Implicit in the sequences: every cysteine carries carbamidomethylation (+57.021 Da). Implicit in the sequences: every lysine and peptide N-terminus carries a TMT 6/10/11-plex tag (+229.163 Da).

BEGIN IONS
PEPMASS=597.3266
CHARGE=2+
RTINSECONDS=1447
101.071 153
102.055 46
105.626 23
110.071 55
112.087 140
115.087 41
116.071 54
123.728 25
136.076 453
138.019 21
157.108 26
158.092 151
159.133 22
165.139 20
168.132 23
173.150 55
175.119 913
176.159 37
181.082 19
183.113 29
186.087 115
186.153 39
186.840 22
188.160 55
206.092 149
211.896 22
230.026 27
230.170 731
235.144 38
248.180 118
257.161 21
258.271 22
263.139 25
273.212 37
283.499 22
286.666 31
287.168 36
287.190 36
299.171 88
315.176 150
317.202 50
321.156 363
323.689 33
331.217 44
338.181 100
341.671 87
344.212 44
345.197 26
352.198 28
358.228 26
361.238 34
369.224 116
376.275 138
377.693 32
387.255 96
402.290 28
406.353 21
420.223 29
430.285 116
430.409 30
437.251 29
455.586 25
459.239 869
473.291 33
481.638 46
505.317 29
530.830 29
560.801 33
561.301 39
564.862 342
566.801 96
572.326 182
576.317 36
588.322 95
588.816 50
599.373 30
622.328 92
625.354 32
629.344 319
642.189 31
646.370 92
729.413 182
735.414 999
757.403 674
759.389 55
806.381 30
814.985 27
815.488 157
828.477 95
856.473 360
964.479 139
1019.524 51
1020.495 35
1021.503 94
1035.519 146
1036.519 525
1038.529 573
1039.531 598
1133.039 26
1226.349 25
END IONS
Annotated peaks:
  175.119 y1
  338.181 y2
  437.251 y3
  622.328 y5
  735.414 y6
  287.190 b1
  344.212 b2
  459.239 b3
  572.326 b4
  629.344 b5
  757.403 b6
  856.473 b7
  1019.524 b8
  157.108 y1-H2O
  158.092 y1-NH3
  321.156 y2-NH3
  420.223 y3-NH3
  729.413 a6
  828.477 a7
  588.322 parent-H2O 2+
  588.816 parent-NH3 2+
  186.087 GQ internal
  235.144 VY-CO internal
  263.139 VY internal
  299.171 LGQ internal
  101.071 imm. Q
  112.087 imm. R-NH3
  136.076 imm. Y
  230.170 tag ion
Best hit: GGDLGQVYR [secure, 99%]
Modifications: only the fixed ones; Formula: C49[13C]4H85N14[15N]O16; Theoretical neutral mass: 1192.6403 Da; Error: -1.4 ppm; Intensity explained: 58%; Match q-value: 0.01; Protein match: Arginine kinase (Q9NH48); Location: 236-244; Precursor neutral mass: 1192.639 Da; Peptide ends: one end was not made by the enzyme; Order not fixed by the main ion series: none

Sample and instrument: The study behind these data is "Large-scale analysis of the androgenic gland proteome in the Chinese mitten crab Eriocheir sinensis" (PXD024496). The sample under study is from Eriocheir sinensis. The sample: material: androgenic gland. Proteins were subjected to digestion with trypsin. Fragmentation: HCD; instrument: Q Exactive HF.